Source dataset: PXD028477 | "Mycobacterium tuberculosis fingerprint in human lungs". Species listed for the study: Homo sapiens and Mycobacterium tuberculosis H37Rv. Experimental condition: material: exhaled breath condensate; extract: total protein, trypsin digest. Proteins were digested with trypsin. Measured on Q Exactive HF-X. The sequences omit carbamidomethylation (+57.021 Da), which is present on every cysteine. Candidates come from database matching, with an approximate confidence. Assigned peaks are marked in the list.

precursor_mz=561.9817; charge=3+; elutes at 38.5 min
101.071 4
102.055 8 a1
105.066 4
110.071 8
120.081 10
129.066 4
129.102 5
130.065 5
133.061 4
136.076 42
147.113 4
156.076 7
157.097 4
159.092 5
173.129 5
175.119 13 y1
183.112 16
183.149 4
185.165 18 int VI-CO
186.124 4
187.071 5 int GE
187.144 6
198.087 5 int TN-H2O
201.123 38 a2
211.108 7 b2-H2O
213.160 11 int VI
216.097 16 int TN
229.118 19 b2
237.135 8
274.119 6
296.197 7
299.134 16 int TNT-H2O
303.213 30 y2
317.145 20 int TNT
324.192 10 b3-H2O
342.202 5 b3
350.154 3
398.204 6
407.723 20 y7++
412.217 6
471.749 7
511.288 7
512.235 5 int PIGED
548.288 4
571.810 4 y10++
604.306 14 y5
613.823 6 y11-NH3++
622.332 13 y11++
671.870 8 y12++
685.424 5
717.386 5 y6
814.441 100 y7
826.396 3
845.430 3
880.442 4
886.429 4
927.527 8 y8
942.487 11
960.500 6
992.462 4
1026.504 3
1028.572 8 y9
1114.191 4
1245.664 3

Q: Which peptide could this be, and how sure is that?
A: EVIVTNTLPIGEDKR
Certainty: confident, 99%
Not ruled out: nothing close

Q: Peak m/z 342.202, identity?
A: The ion b3 gives the peak at m/z 342.202; it corresponds to the first 3 residues (EVI), charge 1+.